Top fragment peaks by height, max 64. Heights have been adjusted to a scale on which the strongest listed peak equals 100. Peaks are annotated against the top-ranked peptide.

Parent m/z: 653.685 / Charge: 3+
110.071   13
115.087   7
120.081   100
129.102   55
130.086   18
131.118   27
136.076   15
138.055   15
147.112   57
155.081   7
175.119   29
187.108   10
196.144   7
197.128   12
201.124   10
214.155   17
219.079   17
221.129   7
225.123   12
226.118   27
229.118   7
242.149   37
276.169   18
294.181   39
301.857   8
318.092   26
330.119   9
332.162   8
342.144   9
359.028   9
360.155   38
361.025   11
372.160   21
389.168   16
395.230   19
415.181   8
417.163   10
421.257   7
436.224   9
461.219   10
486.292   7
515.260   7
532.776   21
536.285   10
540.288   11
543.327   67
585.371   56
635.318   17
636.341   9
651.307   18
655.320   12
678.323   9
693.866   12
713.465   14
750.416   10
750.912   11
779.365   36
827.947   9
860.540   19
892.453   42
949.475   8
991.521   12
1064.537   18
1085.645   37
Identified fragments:
  175.119 y1 +R
  276.169 y2 +T
  585.371 y5 +PVL
  713.465 y6 +K
  860.540 y7 +F
  1085.645 y9 +PQ
  543.327 y9 2+
  693.866 y12 2+ +DAD
  750.416 y13 2+ +L
  242.149 b2 +LQ
  486.292 y8-NH3 2+
  225.123 b2-NH3
  214.155 a2
  332.162 AM(+15.99)L internal
  415.181 LDAD internal
  120.081 imm. F
  750.912 y13 2+ iso1
Matches:
1. LQAM(+15.99)LDADPQFKPVLTR	confident
PTMs: oxidation on M4; Molecular formula: C87H143N23O26S; Intensity explained: 37%; Bond coverage: 9 of 16; Observed mass: 1958.033 Da; Order not fixed by the main ion series: L1-Q2, A3-M4, D6-D8, P9-Q10, P13-L15

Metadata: The proteins were cleaved with trypsin. Fragmentation by HCD; spectra measured on Q Exactive.